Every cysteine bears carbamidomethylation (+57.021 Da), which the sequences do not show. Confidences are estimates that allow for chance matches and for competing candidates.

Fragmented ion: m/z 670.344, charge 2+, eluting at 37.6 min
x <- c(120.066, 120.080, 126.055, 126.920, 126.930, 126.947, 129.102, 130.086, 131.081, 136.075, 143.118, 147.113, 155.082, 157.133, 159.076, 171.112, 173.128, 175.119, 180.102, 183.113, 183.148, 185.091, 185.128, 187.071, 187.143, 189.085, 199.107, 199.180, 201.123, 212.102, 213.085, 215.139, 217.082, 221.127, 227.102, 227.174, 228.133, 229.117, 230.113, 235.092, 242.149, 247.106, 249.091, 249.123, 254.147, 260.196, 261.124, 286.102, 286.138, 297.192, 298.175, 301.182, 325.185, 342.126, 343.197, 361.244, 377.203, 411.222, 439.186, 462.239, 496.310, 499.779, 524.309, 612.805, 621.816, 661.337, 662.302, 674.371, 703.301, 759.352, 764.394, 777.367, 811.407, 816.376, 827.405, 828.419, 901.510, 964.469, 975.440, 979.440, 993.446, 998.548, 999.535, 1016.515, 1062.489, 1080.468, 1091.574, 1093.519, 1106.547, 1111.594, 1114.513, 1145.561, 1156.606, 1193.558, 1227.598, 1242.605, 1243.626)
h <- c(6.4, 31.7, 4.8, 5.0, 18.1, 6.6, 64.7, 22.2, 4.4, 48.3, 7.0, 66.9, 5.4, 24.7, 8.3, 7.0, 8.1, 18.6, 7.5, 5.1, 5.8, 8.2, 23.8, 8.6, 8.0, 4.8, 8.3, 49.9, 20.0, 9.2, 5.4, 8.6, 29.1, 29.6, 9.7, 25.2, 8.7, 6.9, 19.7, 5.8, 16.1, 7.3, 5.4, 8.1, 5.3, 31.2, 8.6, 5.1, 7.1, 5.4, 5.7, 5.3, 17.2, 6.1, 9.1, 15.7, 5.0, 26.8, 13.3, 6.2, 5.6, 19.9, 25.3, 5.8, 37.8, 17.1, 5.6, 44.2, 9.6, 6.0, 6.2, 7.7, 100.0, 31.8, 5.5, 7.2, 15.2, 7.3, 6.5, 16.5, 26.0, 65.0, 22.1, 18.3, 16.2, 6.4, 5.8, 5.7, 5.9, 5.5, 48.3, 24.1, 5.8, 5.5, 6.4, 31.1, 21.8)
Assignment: PPEDTYLYTLK, confident, 99%
Modifications: none | Chemical formula: C63H94N12O20 | Cleavages seen: 9 of 10 | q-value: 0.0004 | Cleavage: one end was not made by the enzyme | Order taken from the database: T5-Y6
Peaks accounted for:
  129.102 y1-H2O
  130.086 y1-NH3
  136.075 Y immonium
  147.113 y1
  260.196 y2
  361.244 y3
  439.186 b4
  524.309 y4
  612.805 y10-H2O(2+)
  621.816 y10(2+)
  661.337 precursor-H2O(2+)
  703.301 b6
  816.376 b7
  901.510 y7
  979.440 b8
  1016.515 y8
  1062.489 b9-H2O
  1080.468 b9
  1145.561 y9
  1193.558 b10
  1242.605 y10

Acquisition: Cleavage enzyme: trypsin. For these spectra the fragmentation method was HCD.